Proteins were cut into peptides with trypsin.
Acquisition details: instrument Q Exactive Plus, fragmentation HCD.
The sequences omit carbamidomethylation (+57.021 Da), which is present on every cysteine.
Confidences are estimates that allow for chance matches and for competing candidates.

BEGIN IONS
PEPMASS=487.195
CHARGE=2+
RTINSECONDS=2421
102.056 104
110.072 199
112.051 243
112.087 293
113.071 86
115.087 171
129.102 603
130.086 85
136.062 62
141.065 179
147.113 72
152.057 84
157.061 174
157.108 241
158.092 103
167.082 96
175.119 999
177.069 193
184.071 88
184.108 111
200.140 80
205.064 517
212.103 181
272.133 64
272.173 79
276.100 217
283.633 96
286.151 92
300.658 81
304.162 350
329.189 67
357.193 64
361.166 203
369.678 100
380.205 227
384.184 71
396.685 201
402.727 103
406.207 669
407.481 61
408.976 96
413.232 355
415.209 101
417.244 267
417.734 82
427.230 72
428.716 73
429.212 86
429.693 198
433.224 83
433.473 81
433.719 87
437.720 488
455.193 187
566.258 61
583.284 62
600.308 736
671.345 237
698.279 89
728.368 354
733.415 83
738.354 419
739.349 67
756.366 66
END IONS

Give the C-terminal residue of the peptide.
R (arginine).

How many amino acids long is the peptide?
8 residues.

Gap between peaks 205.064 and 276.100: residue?
Gap: 71.036 | Match: alanine (A) | Residue mass: 71.037

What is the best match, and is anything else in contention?
M(ox)GANS(ph)LER, 99%

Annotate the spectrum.
102.056 E immonium
112.087 R-NH3 immonium
141.065 b2-CH4SO
157.108 y1-H2O
158.092 y1-NH3
175.119 y1
177.069 a2
205.064 b2
212.103 b3-CH4SO
276.100 b3
286.151 y2-H2O
300.658 y5-H3PO4++
304.162 y2
417.244 y3
455.193 precursor-CH4SO++
600.308 y5-H3PO4
671.345 y6-H3PO4
698.279 y5
728.368 y7-H3PO4